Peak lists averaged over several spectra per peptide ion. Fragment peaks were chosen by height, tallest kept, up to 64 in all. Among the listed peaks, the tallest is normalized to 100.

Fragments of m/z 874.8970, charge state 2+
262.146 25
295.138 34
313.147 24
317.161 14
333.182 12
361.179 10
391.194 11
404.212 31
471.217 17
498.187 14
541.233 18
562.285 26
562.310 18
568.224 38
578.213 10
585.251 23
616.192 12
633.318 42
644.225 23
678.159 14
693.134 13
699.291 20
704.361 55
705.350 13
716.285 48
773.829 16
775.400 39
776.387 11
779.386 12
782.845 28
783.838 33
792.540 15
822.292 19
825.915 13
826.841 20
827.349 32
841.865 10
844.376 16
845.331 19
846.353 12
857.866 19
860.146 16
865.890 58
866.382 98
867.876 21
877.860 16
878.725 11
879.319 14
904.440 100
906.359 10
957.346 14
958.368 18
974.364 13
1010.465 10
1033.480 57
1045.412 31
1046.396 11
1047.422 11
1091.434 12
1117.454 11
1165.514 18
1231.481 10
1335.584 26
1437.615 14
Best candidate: PSQTGNMEEAAASAAASR (0.99)
Elemental formula: C68H113N23O29S | Monoisotopic mass: 1747.7795 Da | Matched intensity: 61% | Order taken from the database: P1-S2, S13-A14, S17-R18
What each peak is: 262.146: y2, 295.138: b3-H2O, 313.147: b3, 333.182: y3, 404.212: y4, 471.217: b5, 562.285: y6, 568.224: b6-NH3, 585.251: b6, 633.318: y7, 704.361: y8, 716.285: b7, 773.829: y16-H2O²⁺, 775.400: y9, 782.845: y16²⁺, 827.349: b8-H2O, 845.331: b8, 865.890: p-H2O²⁺, 866.382: p-NH3²⁺, 904.440: y10, 957.346: b9-NH3, 974.364: b9, 1033.480: y11, 1045.412: b10, 1335.584: y14

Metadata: Sampled organism(s): Zea mays. Fragmentation by CID.